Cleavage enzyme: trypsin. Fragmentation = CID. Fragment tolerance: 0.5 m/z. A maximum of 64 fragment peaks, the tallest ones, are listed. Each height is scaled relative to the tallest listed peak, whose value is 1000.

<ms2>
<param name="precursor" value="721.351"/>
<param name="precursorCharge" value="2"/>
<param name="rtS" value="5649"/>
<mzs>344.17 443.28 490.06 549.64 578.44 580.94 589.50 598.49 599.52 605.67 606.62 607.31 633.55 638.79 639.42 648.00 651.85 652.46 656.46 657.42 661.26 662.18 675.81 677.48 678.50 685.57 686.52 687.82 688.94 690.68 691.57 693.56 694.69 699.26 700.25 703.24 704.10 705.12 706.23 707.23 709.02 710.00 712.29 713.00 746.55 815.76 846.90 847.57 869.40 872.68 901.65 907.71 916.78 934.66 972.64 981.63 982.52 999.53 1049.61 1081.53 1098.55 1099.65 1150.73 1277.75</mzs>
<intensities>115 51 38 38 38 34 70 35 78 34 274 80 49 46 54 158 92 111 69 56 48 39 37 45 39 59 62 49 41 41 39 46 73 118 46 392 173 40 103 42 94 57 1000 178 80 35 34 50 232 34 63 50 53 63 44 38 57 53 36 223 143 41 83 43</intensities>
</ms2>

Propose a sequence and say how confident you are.
QYTDSTFRVPVE
Probability correct: 99%

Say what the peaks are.
ion	m/z
y3	344.17
y4	443.28
y5	599.52
y6	746.55
y7	847.57
y8	934.66
y9	1049.61
y10	1150.73
b8	999.53
b9	1098.55
b11^2	648.00
b5-NH3	578.44
b8-H2O	981.63
b8-NH3	982.52
b9-NH3	1081.53
b11-NH3	1277.75
parent-H2O^2	712.29
b9 13C	1099.65

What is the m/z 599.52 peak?
The ion y5 gives the peak at m/z 599.52; it corresponds to the last 5 residues (RVPVE), charge 1+.

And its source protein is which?
Ceruloplasmin (CP, P00450), residues 786 to 797.

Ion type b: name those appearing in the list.
b8, b9 and b11.